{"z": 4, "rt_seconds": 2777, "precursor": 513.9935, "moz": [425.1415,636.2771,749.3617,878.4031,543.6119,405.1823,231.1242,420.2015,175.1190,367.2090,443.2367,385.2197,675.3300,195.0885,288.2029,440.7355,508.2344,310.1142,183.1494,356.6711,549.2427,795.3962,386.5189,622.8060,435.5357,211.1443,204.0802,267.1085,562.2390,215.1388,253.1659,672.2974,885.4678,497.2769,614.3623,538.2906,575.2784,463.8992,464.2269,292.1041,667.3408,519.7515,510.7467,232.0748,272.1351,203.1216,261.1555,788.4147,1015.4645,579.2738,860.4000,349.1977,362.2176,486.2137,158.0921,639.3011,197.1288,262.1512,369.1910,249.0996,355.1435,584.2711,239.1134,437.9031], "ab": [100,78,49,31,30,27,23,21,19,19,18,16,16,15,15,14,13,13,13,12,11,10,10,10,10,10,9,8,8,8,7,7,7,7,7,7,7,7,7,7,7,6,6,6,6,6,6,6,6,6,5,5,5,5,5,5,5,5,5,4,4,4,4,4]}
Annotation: 175.1190: y1, 420.2015: y3, 549.2427: y4, 636.2771: y5, 749.3617: y6, 878.4031: y7, 1015.4645: y8, 508.2344: y8 2+, 622.8060: y10 2+, 543.6119: y13 3+, 639.3011: y16 3+, 195.0885: b2, 310.1142: b3, 425.1415: b4, 405.1823: b7 2+, 519.7515: b9 2+, 435.5357: b11 3+, 158.0921: y1-NH3, 272.1351: y2-NH3, 860.4000: y7-H2O, 292.1041: b3-H2O, 510.7467: b9-H2O 2+, 579.2738: b10-H2O 2+, 239.1134: HE-CO internal, 249.0996: HE-H2O internal, 267.1085: HE internal, 349.1977: TKH-H2O internal, 367.2090: TKH internal, 385.2197: DLR internal
Proposed peptide: HGDDLRN(deam)TKHEISEMNR, moderate / HGDDLR(cit)NTKHEISEMNR, very weak
Taxon: Homo sapiens
Observed mass: 2051.945 Da

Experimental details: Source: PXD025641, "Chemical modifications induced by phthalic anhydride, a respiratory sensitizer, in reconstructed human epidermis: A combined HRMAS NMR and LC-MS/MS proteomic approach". The sample analysed here came from Homo sapiens. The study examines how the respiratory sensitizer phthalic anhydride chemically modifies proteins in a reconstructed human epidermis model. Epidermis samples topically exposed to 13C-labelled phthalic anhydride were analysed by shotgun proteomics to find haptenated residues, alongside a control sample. Conditions of this sample: material: reconstructed human epidermis; treatment: phthalic anhydride (13C). The protease here was trypsin. Mass spectrometer: Q Exactive HF.